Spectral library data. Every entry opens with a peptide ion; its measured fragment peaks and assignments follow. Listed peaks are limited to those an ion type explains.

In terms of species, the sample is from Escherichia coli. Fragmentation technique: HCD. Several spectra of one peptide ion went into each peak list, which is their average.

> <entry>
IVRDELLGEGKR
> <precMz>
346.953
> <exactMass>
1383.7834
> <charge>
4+
mass/charge	I	ion
102.056	0.13	imm E
175.119	0.28	y_1
180.621	0.08	y_3++
185.165	0.11	a_2
186.124	0.10	GK internal
236.138	0.09	y_4-H2O++
273.654	0.17	y_5++
330.197	0.09	y_6++
360.236	0.30	y_3
371.204	0.07	VRD internal
401.179	0.12	RDE internal
424.575	0.08	y_11+++
472.253	0.14	y_4-NH3
489.279	0.11	y_4
500.247	0.52	VRDE internal
514.264	0.11	RDEL internal
529.274	0.07	y_5-NH3
546.301	1.00	y_5
585.336	0.12	a_5
613.331	0.67	b_5
659.387	0.16	y_6
726.420	0.07	b_6
Posterior probability: 0.99

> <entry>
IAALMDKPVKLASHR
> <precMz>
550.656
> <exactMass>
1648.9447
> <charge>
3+
mass/charge	I	ion
157.135	0.90	a_2
175.120	0.27	y_1
244.131	0.19	DK internal
256.167	0.52	b_3
292.170	0.07	y_5++
375.172	0.08	MDK internal
399.212	0.12	y_3
454.280	0.16	y_8++
465.606	0.09	y_12+++
470.251	0.26	y_4
489.285	0.11	y_13+++
512.964	0.09	y_14+++
518.328	0.47	y_9++
575.842	0.20	y_10++
583.336	0.28	y_5
641.362	0.63	y_11++
697.905	0.44	y_12++
711.430	0.14	y_6
733.424	1.00	y_13++
760.423	0.25	y_14-NH3++
768.942	0.81	y_14++
907.553	0.96	y_8
1035.648	0.07	y_9
1150.678	0.10	y_10
Posterior probability: 0.99

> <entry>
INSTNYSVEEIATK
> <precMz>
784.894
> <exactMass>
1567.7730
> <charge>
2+
mass/charge	I	ion
129.102	0.15	y_1-H2O
136.076	0.32	imm Y
147.113	0.22	y_1
200.139	0.24	a_2
202.082	0.18	NS internal
211.108	0.31	b_2-NH3
228.134	1.00	b_2
248.160	0.29	y_2
297.155	0.14	b_3-H2O
315.166	0.18	b_3
319.197	0.43	y_3
432.281	0.26	y_4
561.324	0.19	y_5
690.367	0.34	y_6
789.436	0.25	y_7
876.467	0.79	y_8
1039.530	0.39	y_9
1153.573	0.35	y_10
1254.620	0.18	y_11
1341.649	0.34	y_12
Posterior probability: 0.99